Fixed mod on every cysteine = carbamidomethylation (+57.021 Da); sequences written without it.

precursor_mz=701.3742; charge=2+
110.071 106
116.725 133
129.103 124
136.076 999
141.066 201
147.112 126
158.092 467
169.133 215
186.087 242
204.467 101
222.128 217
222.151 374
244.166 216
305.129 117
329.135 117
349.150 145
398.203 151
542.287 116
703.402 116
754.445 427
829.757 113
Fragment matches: y1 +K = 147.112 | y2 +P = 244.166 | y7 = 754.445 | b2 +NA = 186.087 | b3 +Y = 349.150 | y1-H2O = 129.103 | a2 = 158.092 | internal-PATQ = 398.203 | Y immonium = 136.076
Top hit: NAYGELPATQIPK (0.90)
Modified residues: none
Explained intensity: 60%
Backbone bonds with an ion: 5 of 12
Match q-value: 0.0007
Source protein: PTM1 protein (SMACR_02244, A0A8S8ZGT0)
Residues: 171-183
Species: Sordaria macrospora
Measured neutral mass: 1400.734 Da

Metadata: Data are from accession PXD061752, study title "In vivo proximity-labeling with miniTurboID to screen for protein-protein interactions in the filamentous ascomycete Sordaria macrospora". Source species: Sordaria macrospora. Recorded for this sample: material: mycelium, biotin affinity-enriched proteins; medium: Biomalt maize medium. Proteins were proteolysed with trypsin. The peptides were measured on Q Exactive HF. These are deconvoluted peaks, so an ion of higher charge, the precursor included, can appear at its 1+ m/z.